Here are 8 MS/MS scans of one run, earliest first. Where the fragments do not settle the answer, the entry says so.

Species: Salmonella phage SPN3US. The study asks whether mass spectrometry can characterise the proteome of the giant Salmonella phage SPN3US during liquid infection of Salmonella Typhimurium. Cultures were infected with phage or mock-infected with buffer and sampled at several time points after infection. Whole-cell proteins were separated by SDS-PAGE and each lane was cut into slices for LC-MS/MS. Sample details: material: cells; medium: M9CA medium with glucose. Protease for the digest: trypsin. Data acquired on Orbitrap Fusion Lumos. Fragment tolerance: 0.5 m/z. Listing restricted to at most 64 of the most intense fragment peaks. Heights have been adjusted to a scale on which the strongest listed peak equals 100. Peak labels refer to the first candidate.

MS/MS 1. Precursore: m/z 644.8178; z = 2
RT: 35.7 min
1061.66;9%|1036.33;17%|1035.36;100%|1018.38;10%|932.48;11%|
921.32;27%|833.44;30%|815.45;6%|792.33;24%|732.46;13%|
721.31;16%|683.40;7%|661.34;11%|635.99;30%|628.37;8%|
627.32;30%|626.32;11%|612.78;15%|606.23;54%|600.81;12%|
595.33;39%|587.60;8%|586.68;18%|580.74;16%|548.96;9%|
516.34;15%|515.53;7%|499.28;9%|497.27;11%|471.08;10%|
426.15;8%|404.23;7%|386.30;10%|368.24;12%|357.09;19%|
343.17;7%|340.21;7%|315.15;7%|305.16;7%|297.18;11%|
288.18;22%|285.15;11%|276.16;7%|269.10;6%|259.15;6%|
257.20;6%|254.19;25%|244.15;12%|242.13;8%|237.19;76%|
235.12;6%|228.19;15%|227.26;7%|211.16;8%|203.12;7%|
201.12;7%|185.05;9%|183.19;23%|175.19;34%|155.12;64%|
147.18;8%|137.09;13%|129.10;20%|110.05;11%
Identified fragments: [(175.19, "y1"), (276.16, "y2"), (606.23, "y5"), (721.31, "y6"), (792.33, "y7"), (921.32, "y8"), (1035.36, "y9"), (254.19, "b2"), (368.24, "b3"), (497.27, "b4"), (683.40, "b6"), (259.15, "y2-NH3"), (1018.38, "y9-NH3"), (237.19, "b2-NH3"), (340.21, "a3"), (635.99, "precursor-H2O^2"), (1036.33, "y9 isotope")]
Sequence: (+26)-VKNEADGSWTR (0.60); something unlisted (0.40)
Neutral mass: 1287.621 Da

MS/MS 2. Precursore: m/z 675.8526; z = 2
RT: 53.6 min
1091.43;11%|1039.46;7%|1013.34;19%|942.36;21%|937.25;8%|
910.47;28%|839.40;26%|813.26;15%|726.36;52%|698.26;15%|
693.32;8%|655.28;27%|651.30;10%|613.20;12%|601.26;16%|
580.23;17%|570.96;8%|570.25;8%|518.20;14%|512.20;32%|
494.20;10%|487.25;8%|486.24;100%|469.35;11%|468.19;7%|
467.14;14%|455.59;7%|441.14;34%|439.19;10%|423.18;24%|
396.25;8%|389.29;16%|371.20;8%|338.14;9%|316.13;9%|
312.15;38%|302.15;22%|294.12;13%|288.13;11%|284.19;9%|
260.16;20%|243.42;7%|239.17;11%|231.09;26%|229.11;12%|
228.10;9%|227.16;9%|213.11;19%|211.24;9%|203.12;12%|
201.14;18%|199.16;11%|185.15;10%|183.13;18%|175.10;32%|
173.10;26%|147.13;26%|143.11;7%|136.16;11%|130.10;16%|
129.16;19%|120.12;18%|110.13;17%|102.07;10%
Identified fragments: [(147.13, "y1"), (260.16, "y2"), (389.29, "y3"), (518.20, "y4"), (655.28, "y5"), (726.36, "y6"), (839.40, "y7"), (910.47, "y8"), (455.59, "y8^2"), (1039.46, "y9"), (570.96, "y10^2"), (312.15, "b3"), (441.14, "b4"), (512.20, "b5"), (1091.43, "b10"), (129.16, "y1-H2O"), (371.20, "y3-H2O"), (294.12, "b3-H2O"), (423.18, "b4-H2O"), (494.20, "b5-H2O"), (183.13, "a2"), (284.19, "a3"), (110.13, "immonium H")]
Sequence: E(-h2o)VTEAIAHEELK (0.50); EVT(-h2o)EAIAHEELK (0.35)
Neutral mass: 1349.691 Da

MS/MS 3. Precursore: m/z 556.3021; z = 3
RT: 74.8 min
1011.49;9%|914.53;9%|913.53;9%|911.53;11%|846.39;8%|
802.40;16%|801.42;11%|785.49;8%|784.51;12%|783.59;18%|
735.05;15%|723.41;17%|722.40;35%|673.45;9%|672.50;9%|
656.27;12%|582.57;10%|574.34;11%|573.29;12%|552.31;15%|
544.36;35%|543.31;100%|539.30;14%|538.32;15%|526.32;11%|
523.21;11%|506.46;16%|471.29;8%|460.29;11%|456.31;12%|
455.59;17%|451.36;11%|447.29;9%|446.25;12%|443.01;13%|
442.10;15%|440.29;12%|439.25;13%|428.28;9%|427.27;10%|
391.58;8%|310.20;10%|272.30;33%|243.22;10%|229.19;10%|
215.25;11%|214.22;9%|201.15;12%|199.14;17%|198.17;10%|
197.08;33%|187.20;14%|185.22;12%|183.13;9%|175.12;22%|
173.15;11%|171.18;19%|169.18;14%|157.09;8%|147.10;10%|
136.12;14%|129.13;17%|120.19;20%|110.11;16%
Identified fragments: [(175.12, "y1"), (446.25, "y4"), (543.31, "y5"), (272.30, "y5^2"), (656.27, "y6"), (913.53, "y8"), (582.57, "y10^2"), (735.05, "y13^2"), (783.59, "y14^2"), (199.14, "b2"), (1011.49, "b9"), (506.46, "b9^2"), (157.09, "y1-H2O"), (526.32, "y5-NH3"), (171.18, "a2"), (110.11, "immonium H"), (120.19, "immonium F"), (544.36, "y5 isotope")]
Sequence: TPSFAHLQ(deam)QIPSAIR (0.55); TPSFAHLQQ(deam)IPSAIR (0.40)
Neutral mass: 1665.884 Da

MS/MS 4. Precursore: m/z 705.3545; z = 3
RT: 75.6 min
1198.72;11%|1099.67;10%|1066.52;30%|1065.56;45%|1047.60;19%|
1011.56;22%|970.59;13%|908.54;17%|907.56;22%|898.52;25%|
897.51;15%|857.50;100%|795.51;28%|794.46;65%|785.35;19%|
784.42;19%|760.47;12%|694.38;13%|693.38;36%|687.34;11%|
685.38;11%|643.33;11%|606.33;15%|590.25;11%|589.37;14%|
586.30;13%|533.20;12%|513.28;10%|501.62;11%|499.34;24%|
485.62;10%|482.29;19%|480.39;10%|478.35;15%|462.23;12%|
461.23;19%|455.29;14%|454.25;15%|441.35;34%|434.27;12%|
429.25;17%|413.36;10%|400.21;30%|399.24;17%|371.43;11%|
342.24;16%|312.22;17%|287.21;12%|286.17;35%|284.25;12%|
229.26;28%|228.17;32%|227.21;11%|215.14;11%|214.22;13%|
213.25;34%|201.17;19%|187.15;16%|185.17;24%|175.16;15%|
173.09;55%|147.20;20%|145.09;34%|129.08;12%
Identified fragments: [(147.20, "y1"), (478.35, "y3"), (606.33, "y4"), (693.38, "y5"), (794.46, "y6"), (907.56, "y7"), (454.25, "y7^2"), (1065.56, "y9"), (173.09, "b2"), (286.17, "b3"), (400.21, "b4"), (499.34, "b5"), (586.30, "b6"), (643.33, "b7"), (129.08, "y1-H2O"), (461.23, "y3-NH3"), (1047.60, "y9-H2O"), (482.29, "b5-NH3"), (145.09, "a2"), (694.38, "y5 isotope"), (795.51, "y6 isotope"), (908.54, "y7 isotope"), (1066.52, "y9 isotope")]
Sequence: TALNVSGSM(ox)TAGTLTSQW(diox)LK (0.85); something unlisted (0.15)
Mods: oxidation on M9 and dioxidation on W18
Calculated monoisotopic mass: 2113.0361 Da
Neutral mass: 2113.042 Da

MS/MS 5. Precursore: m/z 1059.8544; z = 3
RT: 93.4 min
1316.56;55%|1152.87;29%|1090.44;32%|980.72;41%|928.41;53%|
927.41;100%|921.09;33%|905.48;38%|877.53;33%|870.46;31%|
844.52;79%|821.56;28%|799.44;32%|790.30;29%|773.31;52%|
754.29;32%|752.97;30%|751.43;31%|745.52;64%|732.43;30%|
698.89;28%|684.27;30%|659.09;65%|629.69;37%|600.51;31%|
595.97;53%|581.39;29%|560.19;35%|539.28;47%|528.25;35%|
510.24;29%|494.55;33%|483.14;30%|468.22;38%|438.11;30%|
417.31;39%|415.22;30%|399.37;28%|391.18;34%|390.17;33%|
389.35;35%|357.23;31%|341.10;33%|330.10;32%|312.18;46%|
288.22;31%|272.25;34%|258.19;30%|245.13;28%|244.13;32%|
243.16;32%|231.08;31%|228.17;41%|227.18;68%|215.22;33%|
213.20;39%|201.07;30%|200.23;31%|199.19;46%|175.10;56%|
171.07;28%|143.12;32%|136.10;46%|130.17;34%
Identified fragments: none made
Sequence: no confident match
Neutral mass: 3176.541 Da

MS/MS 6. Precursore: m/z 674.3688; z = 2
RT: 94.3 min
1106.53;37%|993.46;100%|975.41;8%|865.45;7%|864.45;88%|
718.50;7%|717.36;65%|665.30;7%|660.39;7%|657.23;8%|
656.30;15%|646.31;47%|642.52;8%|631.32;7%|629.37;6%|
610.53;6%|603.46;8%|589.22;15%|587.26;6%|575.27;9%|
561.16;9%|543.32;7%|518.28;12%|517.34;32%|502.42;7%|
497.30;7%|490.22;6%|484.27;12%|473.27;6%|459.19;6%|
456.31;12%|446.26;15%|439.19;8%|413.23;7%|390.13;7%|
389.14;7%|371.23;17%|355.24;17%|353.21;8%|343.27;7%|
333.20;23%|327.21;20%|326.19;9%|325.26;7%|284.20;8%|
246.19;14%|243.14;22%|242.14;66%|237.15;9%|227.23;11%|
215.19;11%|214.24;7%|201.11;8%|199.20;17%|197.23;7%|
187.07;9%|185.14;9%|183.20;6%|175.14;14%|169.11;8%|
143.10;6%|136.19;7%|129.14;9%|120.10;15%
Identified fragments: [(175.14, "y1"), (246.19, "y2"), (333.20, "y3"), (446.26, "y4"), (517.34, "y5"), (646.31, "y6"), (717.36, "y7"), (864.45, "y8"), (993.46, "y9"), (497.30, "y9^2"), (1106.53, "y10"), (610.53, "y11^2"), (129.14, "b2"), (242.14, "b3"), (355.24, "b4"), (484.27, "b5"), (631.32, "b6"), (629.37, "y6-NH3"), (975.41, "y9-H2O"), (214.24, "a3"), (327.21, "a4"), (456.31, "a5"), (665.30, "precursor-H2O^2"), (120.10, "immonium F"), (518.28, "y5 isotope"), (718.50, "y7 isotope"), (865.45, "y8 isotope")]
Sequence: AGIIEFAQ(deam)ALSAR (0.98)
Mods: deamidation on Q8
Calculated monoisotopic mass: 1346.7194 Da
Neutral mass: 1346.723 Da

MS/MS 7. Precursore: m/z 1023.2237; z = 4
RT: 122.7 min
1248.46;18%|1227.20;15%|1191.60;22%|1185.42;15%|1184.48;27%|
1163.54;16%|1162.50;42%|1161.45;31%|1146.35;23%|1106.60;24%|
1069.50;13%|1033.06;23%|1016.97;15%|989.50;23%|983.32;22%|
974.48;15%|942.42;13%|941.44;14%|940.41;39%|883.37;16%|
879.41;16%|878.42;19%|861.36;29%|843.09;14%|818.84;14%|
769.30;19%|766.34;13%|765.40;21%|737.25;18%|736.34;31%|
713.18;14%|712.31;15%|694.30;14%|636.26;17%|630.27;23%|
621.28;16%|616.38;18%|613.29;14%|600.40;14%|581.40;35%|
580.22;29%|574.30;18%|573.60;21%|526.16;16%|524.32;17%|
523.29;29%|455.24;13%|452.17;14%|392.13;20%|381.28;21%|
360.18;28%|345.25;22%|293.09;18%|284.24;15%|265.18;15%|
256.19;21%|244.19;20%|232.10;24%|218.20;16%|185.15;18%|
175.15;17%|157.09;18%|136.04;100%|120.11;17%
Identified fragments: [(175.15, "y1"), (345.25, "y3"), (574.30, "y5"), (861.36, "y8"), (974.48, "y9"), (1184.48, "y11"), (989.50, "y17^2"), (1033.06, "y18^2"), (1106.60, "y19^2"), (1191.60, "y21^2"), (1227.20, "y22^2"), (621.28, "b6"), (983.32, "b9"), (1146.35, "b10"), (573.60, "b10^2"), (630.27, "b11^2"), (769.30, "b13^2"), (157.09, "y1-H2O"), (256.19, "y2-H2O"), (1069.50, "y10-H2O"), (120.11, "immonium F"), (136.04, "immonium Y"), (1185.42, "y11 isotope")]
Sequence: EGTPHVMC(cam)AYLYDVAGLFSGFYEHC(cam)PILSAENDAVR via the M+1 peak (0.99)
Mods: carbamidomethylation on C8 and carbamidomethylation on C25
Calculated monoisotopic mass: 4087.8543 Da
Neutral mass: 4088.866 Da (M+1 peak)

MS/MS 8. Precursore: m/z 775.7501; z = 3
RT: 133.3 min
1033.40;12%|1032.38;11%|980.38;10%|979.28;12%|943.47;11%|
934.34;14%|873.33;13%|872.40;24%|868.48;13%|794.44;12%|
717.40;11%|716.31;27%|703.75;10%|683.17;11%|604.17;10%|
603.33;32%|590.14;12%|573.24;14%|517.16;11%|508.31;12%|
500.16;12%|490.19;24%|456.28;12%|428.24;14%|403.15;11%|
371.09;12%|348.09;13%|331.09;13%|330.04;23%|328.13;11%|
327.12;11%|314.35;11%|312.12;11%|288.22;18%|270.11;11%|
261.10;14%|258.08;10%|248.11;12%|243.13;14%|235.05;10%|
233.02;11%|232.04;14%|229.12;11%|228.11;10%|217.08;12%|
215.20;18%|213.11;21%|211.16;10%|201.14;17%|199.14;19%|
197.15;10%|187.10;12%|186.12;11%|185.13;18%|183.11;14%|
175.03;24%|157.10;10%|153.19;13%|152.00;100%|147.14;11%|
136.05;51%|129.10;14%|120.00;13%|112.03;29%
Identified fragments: [(175.03, "y1"), (403.15, "y3"), (490.19, "y4"), (603.33, "y5"), (716.31, "y6"), (872.40, "y8"), (943.47, "y9"), (217.08, "b2"), (348.09, "b3"), (590.14, "b5"), (330.04, "b3-H2O"), (604.17, "y5 isotope"), (717.40, "y6 isotope"), (873.33, "y8 isotope")]
Sequence: ESMEIIQAHGATLAGVLISLDR via the M+1 peak (0.98)
Mods: none
Calculated monoisotopic mass: 2323.2206 Da
Neutral mass: 2324.228 Da (M+1 peak)